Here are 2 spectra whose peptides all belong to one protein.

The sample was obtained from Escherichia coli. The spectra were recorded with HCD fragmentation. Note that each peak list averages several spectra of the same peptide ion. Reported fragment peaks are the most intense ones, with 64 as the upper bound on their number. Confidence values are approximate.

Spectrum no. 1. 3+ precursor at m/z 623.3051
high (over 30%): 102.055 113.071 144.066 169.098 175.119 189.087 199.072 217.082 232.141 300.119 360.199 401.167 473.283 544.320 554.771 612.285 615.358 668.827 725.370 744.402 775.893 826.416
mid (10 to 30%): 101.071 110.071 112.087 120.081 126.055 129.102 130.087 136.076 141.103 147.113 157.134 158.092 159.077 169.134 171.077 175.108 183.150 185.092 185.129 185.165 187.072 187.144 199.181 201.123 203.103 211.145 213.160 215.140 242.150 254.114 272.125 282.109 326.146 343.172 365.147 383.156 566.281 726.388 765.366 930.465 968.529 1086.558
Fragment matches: 175.119 = y1; 232.141 = y2; 360.199 = y3; 473.283 = y4; 544.320 = y5; 615.358 = y6; 744.402 = y7; 930.465 = y9; 1086.558 = y11; 612.285 = y12^2+; 668.827 = y13^2+; 725.370 = y14^2+; 775.893 = y15^2+; 826.416 = y16^2+; 217.082 = b2; 158.092 = y1-NH3; 343.172 = y3-NH3; 726.388 = y7-H2O; 199.072 = b2-H2O; 300.119 = b3-H2O; 401.167 = b4-H2O; 189.087 = a2; 157.134 = internal-AI-CO; 159.077 = internal-GE-CO; 175.108 = internal-TT-CO; 185.092 = internal-TT-H2O; 185.129 = internal-AI; 187.072 = internal-GE; 187.144 = internal-TI-CO; 203.103 = internal-TT; 215.140 = internal-TI; 242.150 = internal-IQ; 254.114 = internal-EAA-H2O; 272.125 = internal-EAA; 101.071 = imm(Q); 102.055 = imm(E); 112.087 = imm(R-NH3)
Peptide: DTTTIIDGVGEEAAIQGR with a sodium ion in place of a proton (+21.982 Da); the site is not settled - 99%

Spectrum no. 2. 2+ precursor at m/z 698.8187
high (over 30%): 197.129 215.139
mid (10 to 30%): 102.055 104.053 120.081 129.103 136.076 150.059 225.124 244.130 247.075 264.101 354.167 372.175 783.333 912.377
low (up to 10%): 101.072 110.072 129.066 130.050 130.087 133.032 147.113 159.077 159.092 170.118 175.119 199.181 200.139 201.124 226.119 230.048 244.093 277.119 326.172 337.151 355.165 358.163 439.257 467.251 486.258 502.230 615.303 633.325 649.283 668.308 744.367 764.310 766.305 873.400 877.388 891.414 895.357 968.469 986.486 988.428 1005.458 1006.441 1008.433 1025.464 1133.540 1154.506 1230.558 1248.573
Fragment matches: 150.059 = y1; 264.101 = y2; 668.308 = y5; 783.333 = y6; 912.377 = y7; 1025.464 = y8; 1154.506 = y9; 372.175 = b3; 1133.540 = b9; 247.075 = y2-NH3; 766.305 = y6-NH3; 895.357 = y7-NH3; 1008.433 = y8-NH3; 225.124 = b2-H2O; 354.167 = b3-H2O; 467.251 = b4-H2O; 986.486 = b8-H2O; 1230.558 = b10-NH3; 102.055 = a1; 215.139 = a2; 244.093 = internal-EN; 244.130 = internal-DK; 277.119 = internal-FE; 358.163 = internal-LED; 486.258 = internal-LEDK; 104.053 = imm(M); 120.081 = imm(F); 355.165 = b3-H2O iso1
Peptide: EIELEDKFENM - 99%

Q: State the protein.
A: Chaperonin GroEL (groEL, P0A6F5).

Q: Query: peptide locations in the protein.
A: EIELEDKFENM (59-69), DTTTIIDGVGEEAAIQGR (328-345).

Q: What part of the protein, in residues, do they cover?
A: A total of 29 of 548 residues (5%).